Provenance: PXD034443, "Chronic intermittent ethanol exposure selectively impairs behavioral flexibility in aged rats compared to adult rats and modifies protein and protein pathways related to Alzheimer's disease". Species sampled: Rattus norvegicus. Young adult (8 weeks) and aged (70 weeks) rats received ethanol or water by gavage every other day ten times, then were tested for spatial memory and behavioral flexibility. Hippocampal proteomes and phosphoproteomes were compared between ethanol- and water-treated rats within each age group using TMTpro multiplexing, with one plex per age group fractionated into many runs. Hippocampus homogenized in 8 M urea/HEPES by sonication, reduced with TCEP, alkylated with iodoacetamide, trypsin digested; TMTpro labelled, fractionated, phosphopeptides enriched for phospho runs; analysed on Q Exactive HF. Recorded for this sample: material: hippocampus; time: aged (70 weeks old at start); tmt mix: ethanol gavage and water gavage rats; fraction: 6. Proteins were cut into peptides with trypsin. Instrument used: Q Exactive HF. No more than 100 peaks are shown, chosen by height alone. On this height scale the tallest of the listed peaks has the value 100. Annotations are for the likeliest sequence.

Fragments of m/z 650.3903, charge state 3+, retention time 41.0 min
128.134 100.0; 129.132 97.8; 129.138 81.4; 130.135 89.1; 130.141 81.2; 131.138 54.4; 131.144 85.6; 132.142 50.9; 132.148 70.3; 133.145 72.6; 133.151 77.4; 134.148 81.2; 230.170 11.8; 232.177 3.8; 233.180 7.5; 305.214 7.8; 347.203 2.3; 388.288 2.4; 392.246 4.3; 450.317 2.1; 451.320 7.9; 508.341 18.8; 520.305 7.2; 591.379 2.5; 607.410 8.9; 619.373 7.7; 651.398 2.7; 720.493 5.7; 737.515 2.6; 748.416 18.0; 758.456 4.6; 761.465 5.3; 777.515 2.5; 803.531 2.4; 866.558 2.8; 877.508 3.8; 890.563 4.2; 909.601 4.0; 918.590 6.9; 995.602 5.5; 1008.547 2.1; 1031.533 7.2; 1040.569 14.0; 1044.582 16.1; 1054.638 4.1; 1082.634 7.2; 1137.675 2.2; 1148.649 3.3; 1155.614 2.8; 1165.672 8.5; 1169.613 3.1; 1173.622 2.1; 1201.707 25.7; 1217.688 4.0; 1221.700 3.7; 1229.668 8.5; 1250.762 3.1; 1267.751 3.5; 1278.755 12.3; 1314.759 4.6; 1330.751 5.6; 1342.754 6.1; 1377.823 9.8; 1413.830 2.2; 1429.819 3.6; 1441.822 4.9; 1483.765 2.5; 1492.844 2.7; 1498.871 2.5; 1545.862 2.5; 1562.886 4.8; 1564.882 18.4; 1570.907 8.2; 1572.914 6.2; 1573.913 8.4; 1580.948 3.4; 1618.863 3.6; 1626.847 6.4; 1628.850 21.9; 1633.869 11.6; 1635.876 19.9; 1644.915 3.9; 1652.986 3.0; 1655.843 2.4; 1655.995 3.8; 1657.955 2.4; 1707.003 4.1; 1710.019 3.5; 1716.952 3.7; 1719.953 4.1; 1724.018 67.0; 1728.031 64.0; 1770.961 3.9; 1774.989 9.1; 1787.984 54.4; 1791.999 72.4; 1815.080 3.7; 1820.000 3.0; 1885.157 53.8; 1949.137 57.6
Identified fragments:
128.134 reporter
129.132 reporter
129.138 reporter
130.135 reporter
130.141 reporter
131.138 reporter
131.144 reporter
132.142 reporter
132.148 reporter
133.145 reporter
133.151 reporter
134.148 reporter
305.214 tag ion
451.320 y1
508.341 y2
607.410 y3
720.493 y4
737.515 b1
803.531 y5-CH4SO
866.558 b2
890.563 y6-CH4SO
995.602 b3
1054.638 a4
1082.634 b4
1148.649 y8-CH4SO
1165.672 b5-CH4SO
1229.668 b5
1278.755 b6-CH4SO
1314.759 a6
1342.754 b6
1377.823 b7-CH4SO
1413.830 a7
1441.822 b7
Proposed peptides:
#1 (+304.21)-K(+304.21)EESM(+15.99)LVGK(+304.21) (90%)
Mods: a TMTpro tag on the N-terminus, a TMTpro tag on K1, oxidation on M5 and a TMTpro tag on K9
Elemental formula: C67[13C]21H152N14[15N]6O25S
Share of listed intensity explained: 59%
Backbone bonds with an ion: 8 of 8
Protein match: G protein-regulated inducer of neurite outgrowth 1 (Gprin1, A0A8I6AJM0)
Location: 123-131
Precursor neutral mass: 1948.149 Da
Residues whose order the peaks leave open: none